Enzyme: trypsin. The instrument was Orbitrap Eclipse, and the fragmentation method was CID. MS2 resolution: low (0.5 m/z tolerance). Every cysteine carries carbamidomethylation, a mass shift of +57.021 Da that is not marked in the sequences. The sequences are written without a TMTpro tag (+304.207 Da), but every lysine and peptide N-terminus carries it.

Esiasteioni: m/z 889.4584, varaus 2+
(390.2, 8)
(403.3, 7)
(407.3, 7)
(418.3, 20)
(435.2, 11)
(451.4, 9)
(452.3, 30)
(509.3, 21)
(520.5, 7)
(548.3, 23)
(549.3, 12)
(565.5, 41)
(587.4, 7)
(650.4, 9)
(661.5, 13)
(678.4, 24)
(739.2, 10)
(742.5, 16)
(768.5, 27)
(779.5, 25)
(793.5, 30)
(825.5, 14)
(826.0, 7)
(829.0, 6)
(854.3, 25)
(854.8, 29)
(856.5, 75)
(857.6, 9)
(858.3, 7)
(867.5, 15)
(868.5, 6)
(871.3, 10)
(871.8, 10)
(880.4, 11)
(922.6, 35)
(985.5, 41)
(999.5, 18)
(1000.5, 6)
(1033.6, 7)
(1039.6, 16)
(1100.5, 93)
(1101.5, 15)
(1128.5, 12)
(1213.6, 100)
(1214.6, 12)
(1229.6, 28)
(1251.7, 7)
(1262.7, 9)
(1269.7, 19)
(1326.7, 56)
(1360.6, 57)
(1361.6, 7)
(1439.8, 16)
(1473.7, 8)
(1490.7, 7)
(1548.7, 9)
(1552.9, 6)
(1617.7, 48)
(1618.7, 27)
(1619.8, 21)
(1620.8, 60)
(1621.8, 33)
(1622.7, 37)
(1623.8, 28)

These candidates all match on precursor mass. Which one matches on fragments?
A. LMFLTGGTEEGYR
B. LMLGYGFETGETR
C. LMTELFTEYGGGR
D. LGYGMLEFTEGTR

C, namely LMTELFTEYGGGR. Matched ions (b and y): 5 for A, 4 for B, 12 for C and 3 for D.

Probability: 98%
Identified fragments: {"a1": 390.2, "b1": 418.3, "y5": 509.3, "b3": 650.4, "y7": 739.2, "b4": 779.5, "precursor-H2O++": 880.4, "y9": 999.5, "y9 iso1": 1000.5, "b6": 1039.6, "y10": 1128.5, "y11": 1229.6, "b8-H2O": 1251.7, "b8": 1269.7, "y12": 1360.6, "y12 iso1": 1361.6}